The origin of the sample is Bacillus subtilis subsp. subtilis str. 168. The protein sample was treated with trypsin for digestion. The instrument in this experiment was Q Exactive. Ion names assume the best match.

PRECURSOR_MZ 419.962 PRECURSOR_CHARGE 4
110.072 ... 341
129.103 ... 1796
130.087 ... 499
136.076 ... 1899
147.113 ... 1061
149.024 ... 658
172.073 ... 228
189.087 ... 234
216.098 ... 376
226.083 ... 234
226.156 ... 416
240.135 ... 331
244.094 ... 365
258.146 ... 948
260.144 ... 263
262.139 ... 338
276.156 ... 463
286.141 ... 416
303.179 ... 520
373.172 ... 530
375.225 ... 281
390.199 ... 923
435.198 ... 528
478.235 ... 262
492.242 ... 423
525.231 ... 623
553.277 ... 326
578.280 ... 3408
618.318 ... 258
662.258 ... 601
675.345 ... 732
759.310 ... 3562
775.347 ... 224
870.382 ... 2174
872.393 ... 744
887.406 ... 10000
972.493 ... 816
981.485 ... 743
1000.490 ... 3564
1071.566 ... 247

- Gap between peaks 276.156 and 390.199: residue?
  Spacing 114.043 -> asparagine (N), residue mass 114.043.

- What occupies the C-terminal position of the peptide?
  K, lysine.

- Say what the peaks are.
  y1 +K = 147.113, y2 +E = 276.156, y3 +N = 390.199, y5 +ST = 578.280, b2 +KP = 226.156, b8 = 887.406, b9 +L = 1000.490, y1-H2O = 129.103, y1-NH3 = 130.087, y2-H2O = 258.146, y3-NH3 = 373.172, b8-NH3 = 870.382, b8-H2O²⁺ = 435.198, a9 = 972.493, internal-ST = 189.087, internal-TN = 216.098, internal-NE-H2O = 226.083, internal-NE = 244.094

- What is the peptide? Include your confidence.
  KPGMSRDDLVSTNEK
Match confidence: high

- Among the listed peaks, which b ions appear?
  b2, b8 and b9.

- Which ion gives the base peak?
  Assignment for m/z 887.406: b8, i.e. the first 8 residues (KPGMSRDD), charge 1+.

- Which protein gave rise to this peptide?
  Malate dehydrogenase (mdh, P49814), residues 88 to 102.

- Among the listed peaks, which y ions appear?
  y1, y2, y3 and y5.